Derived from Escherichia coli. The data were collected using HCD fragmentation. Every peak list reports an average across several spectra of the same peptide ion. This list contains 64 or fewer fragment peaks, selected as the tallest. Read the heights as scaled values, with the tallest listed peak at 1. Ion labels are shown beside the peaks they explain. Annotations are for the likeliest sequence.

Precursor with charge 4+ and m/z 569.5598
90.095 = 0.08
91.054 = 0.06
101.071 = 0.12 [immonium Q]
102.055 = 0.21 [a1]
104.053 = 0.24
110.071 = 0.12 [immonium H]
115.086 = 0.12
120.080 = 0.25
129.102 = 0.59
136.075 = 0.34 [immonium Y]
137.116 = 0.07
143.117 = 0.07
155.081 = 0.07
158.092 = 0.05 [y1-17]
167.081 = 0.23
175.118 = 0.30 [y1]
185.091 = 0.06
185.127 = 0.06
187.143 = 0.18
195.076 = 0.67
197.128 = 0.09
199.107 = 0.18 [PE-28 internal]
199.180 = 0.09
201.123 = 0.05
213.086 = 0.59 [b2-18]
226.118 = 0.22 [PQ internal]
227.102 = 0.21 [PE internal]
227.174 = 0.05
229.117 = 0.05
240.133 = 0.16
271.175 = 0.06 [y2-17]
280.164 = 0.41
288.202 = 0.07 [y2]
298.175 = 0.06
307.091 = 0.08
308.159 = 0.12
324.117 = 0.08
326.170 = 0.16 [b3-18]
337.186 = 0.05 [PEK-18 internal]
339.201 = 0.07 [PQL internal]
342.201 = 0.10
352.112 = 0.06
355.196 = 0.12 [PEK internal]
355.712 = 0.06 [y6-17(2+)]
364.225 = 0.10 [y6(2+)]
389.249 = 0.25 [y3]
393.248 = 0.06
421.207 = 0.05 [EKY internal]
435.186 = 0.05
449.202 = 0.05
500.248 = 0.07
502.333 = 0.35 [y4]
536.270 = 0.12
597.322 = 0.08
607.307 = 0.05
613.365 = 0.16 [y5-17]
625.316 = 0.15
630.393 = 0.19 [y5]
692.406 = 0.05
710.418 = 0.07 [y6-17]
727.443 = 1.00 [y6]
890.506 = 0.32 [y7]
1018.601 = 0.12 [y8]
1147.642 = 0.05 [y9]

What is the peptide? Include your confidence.
ETLEDAVK[Label:13C(6)15N(2)]HPEKYPQLTIR (prob. 99%)

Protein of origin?
Autonomous glycyl radical cofactor (grcA, P68066), residues 81 to 99.